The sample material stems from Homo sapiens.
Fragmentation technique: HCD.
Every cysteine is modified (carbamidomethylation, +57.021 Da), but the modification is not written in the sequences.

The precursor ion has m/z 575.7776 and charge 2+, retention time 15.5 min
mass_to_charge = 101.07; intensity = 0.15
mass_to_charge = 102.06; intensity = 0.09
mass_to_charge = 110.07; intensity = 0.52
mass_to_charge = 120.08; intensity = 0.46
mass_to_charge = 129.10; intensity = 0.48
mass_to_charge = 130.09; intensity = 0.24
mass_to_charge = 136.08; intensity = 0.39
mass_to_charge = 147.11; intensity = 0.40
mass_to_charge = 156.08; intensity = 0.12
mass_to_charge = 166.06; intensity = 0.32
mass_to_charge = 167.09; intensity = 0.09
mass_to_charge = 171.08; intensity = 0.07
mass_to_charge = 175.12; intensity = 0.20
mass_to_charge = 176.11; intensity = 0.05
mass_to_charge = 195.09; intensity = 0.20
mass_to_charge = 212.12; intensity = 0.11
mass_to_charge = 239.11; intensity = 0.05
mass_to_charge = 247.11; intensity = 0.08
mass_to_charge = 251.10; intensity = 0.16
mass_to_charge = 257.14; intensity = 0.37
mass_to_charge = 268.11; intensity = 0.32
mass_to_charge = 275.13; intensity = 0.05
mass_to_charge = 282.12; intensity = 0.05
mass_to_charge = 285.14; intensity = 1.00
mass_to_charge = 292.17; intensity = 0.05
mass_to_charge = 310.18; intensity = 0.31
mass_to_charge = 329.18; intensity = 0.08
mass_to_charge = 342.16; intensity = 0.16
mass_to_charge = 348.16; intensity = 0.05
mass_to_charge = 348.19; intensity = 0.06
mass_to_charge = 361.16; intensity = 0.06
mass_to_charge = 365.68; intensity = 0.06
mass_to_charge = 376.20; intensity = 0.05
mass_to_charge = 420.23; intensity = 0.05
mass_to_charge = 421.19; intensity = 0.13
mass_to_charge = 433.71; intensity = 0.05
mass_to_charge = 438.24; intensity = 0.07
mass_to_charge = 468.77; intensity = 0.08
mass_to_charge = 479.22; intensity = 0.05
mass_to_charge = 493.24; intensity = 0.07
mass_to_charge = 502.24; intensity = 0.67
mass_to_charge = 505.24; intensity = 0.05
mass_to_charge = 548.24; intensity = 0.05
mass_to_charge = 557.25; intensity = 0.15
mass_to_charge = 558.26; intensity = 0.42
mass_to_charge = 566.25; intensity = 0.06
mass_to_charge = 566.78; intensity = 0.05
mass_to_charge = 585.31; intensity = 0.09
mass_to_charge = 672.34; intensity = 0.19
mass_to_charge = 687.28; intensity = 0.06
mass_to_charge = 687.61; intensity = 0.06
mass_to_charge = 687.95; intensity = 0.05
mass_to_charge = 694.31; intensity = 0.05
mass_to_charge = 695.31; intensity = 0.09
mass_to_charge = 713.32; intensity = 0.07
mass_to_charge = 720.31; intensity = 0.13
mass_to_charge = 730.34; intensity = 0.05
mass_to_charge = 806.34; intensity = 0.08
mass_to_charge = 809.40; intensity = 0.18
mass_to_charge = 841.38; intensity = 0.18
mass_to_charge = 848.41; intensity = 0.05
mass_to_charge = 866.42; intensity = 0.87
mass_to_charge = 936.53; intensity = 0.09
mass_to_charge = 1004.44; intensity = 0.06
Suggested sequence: FHGHSFQYK
ID confidence: secure
Modifications: none
Calculated mass: 1149.5356 Da
Explained intensity: 71%
Species: Homo sapiens
Matched peaks: 101.07 Q immonium | 110.07 H immonium | 120.08 F immonium | 129.10 y1-H2O | 130.09 y1-NH3 | 136.08 Y immonium | 147.11 y1 | 167.09 int HG-CO | 195.09 int HG | 257.14 a2 | 282.12 int GHS | 285.14 b2 | 292.17 y2-H2O | 310.18 y2 | 342.16 b3 | 348.16 b6-H2O²⁺ | 420.23 y3-H2O | 421.19 b7²⁺ | 433.71 y7²⁺ | 438.24 y3 | 479.22 b4 | 493.24 y8-H2O²⁺ | 502.24 y8²⁺ | 548.24 b5-H2O | 566.25 b5 | 566.78 prec-H2O²⁺ | 585.31 y4 | 672.34 y5 | 695.31 b6-H2O | 713.32 b6 | 809.40 y6 | 841.38 b7 | 848.41 y7-H2O | 866.42 y7 | 1004.44 b8